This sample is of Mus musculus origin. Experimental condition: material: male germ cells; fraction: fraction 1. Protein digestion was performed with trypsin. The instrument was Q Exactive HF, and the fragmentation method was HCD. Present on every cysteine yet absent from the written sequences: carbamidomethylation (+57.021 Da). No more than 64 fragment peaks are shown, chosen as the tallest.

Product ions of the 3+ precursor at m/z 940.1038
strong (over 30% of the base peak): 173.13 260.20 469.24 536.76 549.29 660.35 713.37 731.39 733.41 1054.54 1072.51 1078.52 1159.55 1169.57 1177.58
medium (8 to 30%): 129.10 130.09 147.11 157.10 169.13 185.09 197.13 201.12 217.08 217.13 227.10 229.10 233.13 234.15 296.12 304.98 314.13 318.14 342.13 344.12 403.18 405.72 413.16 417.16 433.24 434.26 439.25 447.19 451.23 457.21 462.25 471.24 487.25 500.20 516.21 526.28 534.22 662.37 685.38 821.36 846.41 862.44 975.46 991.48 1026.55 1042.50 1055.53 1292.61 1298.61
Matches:
  SPQRPFPMIDENNDVSEEALSSDIK, near certain, 99%
Elemental formula: C119H188N32O45S
Monoisotopic mass: 2817.3127 Da
Backbone bonds with an ion: 19 of 24
Measured neutral mass: 2817.290 Da
Order not fixed by the main ion series: S1-P2, Q3-R4, P5-F6, S22-D23
Peak labels:
mz,ion
129.10,y1-H2O
130.09,y1-NH3
147.11,y1
157.10,a2
173.13,internal-LS-CO
185.09,b2
201.12,internal-LS
217.08,internal-SE
229.10,internal-PM
260.20,y2
296.12,b3-NH3
344.12,internal-NND
403.18,internal-LSSD
405.72,b7++
417.16,internal-SEEA
457.21,internal-PMID
462.25,y4
469.24,b4
471.24,b8++
487.25,y9-H2O++
549.29,y5
662.37,y6
685.38,a6
713.37,b6
733.41,y7
821.36,b14++
862.44,y8
991.48,y9
1026.55,a9
1054.54,b9
1078.52,y10
1169.57,b10
1177.58,y11
1292.61,y12
1298.61,b11